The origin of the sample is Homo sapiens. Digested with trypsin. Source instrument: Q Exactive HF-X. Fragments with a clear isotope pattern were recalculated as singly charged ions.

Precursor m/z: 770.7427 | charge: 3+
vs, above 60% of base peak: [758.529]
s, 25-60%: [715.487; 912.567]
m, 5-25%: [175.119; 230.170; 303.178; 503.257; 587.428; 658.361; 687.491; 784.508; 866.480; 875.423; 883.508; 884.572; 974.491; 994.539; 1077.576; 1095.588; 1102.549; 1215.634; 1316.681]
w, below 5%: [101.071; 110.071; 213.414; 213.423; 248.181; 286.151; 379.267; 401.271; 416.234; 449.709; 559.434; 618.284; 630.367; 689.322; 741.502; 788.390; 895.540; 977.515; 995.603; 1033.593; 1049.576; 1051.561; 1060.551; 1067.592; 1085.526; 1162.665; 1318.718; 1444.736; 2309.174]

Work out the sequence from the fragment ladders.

The precursor ion at m/z 770.7427 carries charge 3+, so its neutral mass is 2309.206 Da.

The y series goes from the C-terminus, and its starting value is water plus a proton (19.018):
y1 175.119: +156.101 = R
y2 303.178: +128.059 = Q
y4 503.257: +200.079 = maybe A + E; order not shown
y5 618.284: +115.027 = D
y6 689.322: +71.038 = A
y7 788.390: +99.068 = V
y8 875.423: +87.033 = S
y9 974.491: +99.068 = V
y10 1102.549: +128.058 = Q
y11 1215.634: +113.085 = L/I
y12 1316.681: +101.047 = T
y13 1444.736: +128.055 = Q
MH+ minus the last y ion: 865.48 = an open gap

b ladder as read from the N-terminus, with a proton (1.007) as the base:
b1 587.428: +586.421 = K(+229.16) with the terminal +229.16
b2 715.487: +128.059 = Q
b3 866.480: +150.993 = C(+47.98)
b4 994.539: +128.059 = Q
b5 1095.588: +101.049 = T

The steps fix [TMT6plex]-K[TMT6plex]QC[Trioxidation]QTLQVSVAD[200.079 Da]QR, where a mass stands for residues that they leave open. L is written for L/I.

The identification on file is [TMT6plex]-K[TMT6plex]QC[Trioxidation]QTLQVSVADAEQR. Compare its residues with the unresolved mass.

200.079: AE, 200.080 by calculation
Calculated mass 2309.205 Da; observed 2309.206 Da.

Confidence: probable, 90%
Matched peaks: 175.119 [y1], 303.178 [y2], 503.257 [y4], 618.284 [y5], 689.322 [y6], 788.390 [y7], 875.423 [y8], 974.491 [y9], 1102.549 [y10], 1215.634 [y11], 1316.681 [y12], 1444.736 [y13], 587.428 [b1], 715.487 [b2], 866.480 [b3], 994.539 [b4], 1095.588 [b5], 286.151 [y2-NH3], 1085.526 [y10-NH3], 977.515 [b4-NH3], 1077.576 [b5-H2O], 1318.718 [b7-H2O], 559.434 [a1], 687.491 [a2], 1067.592 [a5], 101.071 [imm Q], 230.170 [tag ion]